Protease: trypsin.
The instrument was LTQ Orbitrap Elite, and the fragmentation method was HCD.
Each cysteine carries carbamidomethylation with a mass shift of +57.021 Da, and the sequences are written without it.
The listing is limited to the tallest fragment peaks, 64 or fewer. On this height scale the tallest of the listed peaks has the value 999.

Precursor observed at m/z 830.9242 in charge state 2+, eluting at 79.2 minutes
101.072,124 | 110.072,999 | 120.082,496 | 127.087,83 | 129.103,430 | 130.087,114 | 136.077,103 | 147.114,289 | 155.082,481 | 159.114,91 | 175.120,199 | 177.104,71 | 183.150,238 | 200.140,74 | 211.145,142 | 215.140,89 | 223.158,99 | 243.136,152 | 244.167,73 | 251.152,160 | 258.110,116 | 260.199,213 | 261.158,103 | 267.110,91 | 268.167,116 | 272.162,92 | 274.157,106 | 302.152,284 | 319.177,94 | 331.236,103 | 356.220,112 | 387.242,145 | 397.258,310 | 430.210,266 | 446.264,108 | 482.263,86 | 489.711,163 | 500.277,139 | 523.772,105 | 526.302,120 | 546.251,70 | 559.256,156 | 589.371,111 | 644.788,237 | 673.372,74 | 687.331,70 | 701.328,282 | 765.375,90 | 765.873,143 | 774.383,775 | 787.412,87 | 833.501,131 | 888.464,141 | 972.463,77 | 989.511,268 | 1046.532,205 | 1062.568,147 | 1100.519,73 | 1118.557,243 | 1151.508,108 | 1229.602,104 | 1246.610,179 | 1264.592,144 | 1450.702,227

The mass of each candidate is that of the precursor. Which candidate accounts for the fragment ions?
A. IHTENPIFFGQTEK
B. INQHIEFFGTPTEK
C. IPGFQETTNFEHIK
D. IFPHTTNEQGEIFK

Answer: C

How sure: 0.99
Peak annotations: y1 = 147.114, y2 = 260.199, y3 = 397.258, y4 = 526.302, y5 = 673.372, y6 = 787.412, y7 = 888.464, y8 = 989.511, y9 = 1118.557, y10 = 1246.610, y12 = 1450.702, y13(2+) = 774.383, b2 = 211.145, b3 = 268.167, b11 = 1264.592, b12(2+) = 701.328, y1-18 = 129.103, y1-17 = 130.087, y13-18(2+) = 765.375, y13-17(2+) = 765.873, a2 = 183.150, internal-PG-28 = 127.087, internal-PG = 155.082, internal-HI-28 = 223.158, internal-HI = 251.152, internal-QE = 258.110, internal-EH = 267.110, internal-PGF = 302.152, internal-PGFQ = 430.210, internal-PGFQE = 559.256, imm Q = 101.072, imm H = 110.072, imm F = 120.082